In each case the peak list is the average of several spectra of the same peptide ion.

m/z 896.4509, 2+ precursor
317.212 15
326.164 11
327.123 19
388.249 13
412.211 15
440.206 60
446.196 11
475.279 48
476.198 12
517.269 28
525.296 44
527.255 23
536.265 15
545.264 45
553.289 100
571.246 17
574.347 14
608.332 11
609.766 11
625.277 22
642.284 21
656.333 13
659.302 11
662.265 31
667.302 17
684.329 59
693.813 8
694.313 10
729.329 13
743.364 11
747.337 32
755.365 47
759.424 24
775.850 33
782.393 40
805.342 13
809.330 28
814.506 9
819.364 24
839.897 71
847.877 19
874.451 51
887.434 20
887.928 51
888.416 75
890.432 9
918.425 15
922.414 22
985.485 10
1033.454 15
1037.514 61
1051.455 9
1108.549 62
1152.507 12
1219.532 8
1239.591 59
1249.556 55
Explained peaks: 317.212 [y3] | 326.164 [b3] | 327.123 [int. PDN] | 388.249 [y4] | 412.211 [a4] | 440.206 [b4] | 475.279 [y5] | 525.296 [a5] | 536.265 [b5-NH3] | 553.289 [b5] | 571.246 [int. PDNIM] | 574.347 [y6] | 642.284 [int. PDNIMA] | 656.333 [a6] | 667.302 [b6-NH3] | 684.329 [b6] | 755.365 [b7] | 759.424 [y8] | 839.897 [y16 2+] | 874.451 [y9] | 887.434 [precursor-H2O 2+] | 887.928 [precursor-NH3 2+] | 888.416 [precursor-NH3 2+ M+1] | 890.432 [a8] | 918.425 [b8] | 1033.454 [b9] | 1037.514 [y10] | 1108.549 [y11] | 1239.591 [y12]
Interpretation: LPDNIMAYDNAVSALGK
Confidence: 0.99
Intensity explained: 65% | Bond coverage: 12 of 16 | Order taken from the database: P2-D3, N10-A11, L15-K17

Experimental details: The specimen is from Zea mays. The fragmentation method was CID.